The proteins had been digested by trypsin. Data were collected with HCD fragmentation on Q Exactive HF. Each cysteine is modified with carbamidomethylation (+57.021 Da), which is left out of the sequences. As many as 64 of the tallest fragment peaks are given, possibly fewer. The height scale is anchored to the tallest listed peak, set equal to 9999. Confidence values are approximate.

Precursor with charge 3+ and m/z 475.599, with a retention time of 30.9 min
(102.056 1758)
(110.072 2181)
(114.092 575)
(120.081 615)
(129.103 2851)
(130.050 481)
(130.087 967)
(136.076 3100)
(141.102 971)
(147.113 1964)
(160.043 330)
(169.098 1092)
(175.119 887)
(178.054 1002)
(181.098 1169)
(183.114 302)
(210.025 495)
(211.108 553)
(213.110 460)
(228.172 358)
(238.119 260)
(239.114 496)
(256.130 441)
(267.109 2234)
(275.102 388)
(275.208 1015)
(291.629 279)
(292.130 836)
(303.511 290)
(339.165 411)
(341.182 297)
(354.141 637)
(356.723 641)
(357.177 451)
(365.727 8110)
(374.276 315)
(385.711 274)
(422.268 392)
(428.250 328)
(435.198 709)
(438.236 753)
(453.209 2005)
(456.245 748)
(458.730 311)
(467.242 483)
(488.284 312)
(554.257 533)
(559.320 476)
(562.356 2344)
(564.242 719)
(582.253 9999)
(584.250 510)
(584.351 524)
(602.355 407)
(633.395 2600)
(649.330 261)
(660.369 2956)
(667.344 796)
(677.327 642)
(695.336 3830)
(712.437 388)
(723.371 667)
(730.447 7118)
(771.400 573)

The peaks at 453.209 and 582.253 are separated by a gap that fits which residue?
Gap 129.044: glutamate (E), residue mass 129.043.

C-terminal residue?
The residue is lysine (K).

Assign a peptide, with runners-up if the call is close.
  HESVELPASTVKK - 0.99

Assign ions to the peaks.
b5 at 582.253, y7^2 at 365.727, y7 at 730.447, b6 at 695.336, y1-18 at 129.103, y6 at 633.395, y5 at 562.356, b2 at 267.109, Imm-H at 110.072, b4 at 453.209, y1 at 147.113, Imm-E at 102.056, internal-PA at 169.098, y2 at 275.208, internal-PA-28 at 141.102, y1-17 at 130.087, a6 at 667.344, internal-PASTV at 456.245, b5-18 at 564.242, b4-18 at 435.198, b6-18 at 677.327, y7-18^2 at 356.723, b3 at 354.141, a5 at 554.257, a2 at 239.114, internal-PAST at 357.177, internal-PAS at 256.130, b6-18^2 at 339.165, y8^2 at 422.268, y7-18 at 712.437, internal-VK at 228.172, y3 at 374.276, b5^2 at 291.629, internal-PAS-18 at 238.119

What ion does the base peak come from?
m/z 582.253 is assigned as b5, that is, the first 5 residues (HESVE), charge 1+.

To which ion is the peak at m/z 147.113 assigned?
m/z 147.113 is labelled y1, which refers to the last residue (K), charge 1+.

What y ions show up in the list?
y1, y2, y3, y5, y6, y7 and y8.

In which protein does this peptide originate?
Small ribosomal subunit protein uS8 (rpsH, A0A3D9HUC9, Cohnella phaseoli), residues 22 to 34 (other genes whose proteins hold it: 1).